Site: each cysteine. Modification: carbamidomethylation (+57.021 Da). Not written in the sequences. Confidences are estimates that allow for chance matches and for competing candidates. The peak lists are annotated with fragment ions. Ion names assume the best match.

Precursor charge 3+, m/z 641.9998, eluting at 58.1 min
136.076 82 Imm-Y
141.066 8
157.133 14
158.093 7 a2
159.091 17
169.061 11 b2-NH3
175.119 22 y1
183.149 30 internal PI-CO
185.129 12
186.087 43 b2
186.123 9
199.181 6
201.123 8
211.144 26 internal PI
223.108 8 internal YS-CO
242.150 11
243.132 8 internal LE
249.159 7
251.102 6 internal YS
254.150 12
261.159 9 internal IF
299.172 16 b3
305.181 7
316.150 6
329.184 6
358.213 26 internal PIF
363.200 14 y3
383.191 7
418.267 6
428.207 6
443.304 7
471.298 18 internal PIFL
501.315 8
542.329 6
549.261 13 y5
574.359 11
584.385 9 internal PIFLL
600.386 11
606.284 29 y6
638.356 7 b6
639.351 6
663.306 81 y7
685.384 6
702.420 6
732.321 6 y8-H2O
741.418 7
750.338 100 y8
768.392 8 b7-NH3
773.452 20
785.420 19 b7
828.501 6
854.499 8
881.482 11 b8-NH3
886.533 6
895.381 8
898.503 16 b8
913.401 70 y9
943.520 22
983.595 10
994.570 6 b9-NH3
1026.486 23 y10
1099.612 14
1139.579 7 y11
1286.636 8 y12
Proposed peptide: ANLEPIFLLYSGGGETSR (prob. 0.99)
Chemical formula: C86H134N22O28; Calculated mass: 1922.9738 Da; Precursor mass error: +2.0 ppm; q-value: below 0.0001; Source protein: DUF1015 domain-containing protein (FRAAL5189, Q0RFB7); Position in protein: 147-164; Organism: Frankia alni; Residues the ladder does not order: A1-N2, E4-I6, G14-E15, T16-S17
Apparently also in the isolation window: AGISQIVWSPIAQGVLTGK, 3+, precursor 642.37. Ions: b3 (242.15); y3 (305.18); b4 (329.18); y4 (418.27); y6 (574.36); y8 (773.45); y9 (886.53); y10 (983.60)

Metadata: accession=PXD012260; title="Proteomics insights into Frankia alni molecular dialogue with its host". Sample organism: Frankia alni ACN14a. Conditions of this sample: strain: ACN14a. Protease used: trypsin. Instrument for these spectra: Q Exactive.